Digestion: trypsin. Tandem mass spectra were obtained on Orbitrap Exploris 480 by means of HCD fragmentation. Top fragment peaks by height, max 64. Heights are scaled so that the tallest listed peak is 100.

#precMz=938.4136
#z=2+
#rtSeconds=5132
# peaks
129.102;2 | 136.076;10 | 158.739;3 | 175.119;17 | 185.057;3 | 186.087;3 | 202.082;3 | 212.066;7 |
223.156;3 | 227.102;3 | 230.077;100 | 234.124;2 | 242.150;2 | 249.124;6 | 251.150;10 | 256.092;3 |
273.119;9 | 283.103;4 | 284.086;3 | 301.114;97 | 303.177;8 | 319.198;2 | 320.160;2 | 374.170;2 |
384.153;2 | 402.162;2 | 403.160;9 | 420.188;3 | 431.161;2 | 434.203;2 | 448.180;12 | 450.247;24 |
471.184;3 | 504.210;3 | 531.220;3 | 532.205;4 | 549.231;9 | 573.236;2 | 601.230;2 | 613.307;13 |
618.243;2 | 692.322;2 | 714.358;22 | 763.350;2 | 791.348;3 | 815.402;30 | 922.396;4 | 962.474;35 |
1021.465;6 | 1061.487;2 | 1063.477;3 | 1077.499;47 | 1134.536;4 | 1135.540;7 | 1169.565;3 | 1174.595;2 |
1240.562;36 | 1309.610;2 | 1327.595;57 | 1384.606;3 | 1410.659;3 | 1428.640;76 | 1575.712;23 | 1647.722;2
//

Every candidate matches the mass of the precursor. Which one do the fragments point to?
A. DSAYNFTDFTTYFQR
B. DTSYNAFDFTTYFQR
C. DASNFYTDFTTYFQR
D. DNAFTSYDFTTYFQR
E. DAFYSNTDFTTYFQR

D fits best.

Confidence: 0.99
Peak annotations: 175.119: y(1) | 303.177: y(2) | 450.247: y(3) | 613.307: y(4) | 714.358: y(5) | 815.402: y(6) | 962.474: y(7) | 1077.499: y(8) | 1240.562: y(9) | 1327.595: y(10) | 1428.640: y(11) | 1575.712: y(12) | 230.077: b(2) | 301.114: b(3) | 448.180: b(4) | 549.231: b(5) | 212.066: b(2)-H2O | 283.103: b(3)-H2O | 284.086: b(3)-NH3 | 531.220: b(5)-H2O | 532.205: b(5)-NH3 | 202.082: a(2) | 273.119: a(3) | 420.188: a(4) | 186.087: int. NA | 249.124: int. FT | 320.160: int. AFT | 434.203: int. NAFT | 136.076: imm. Y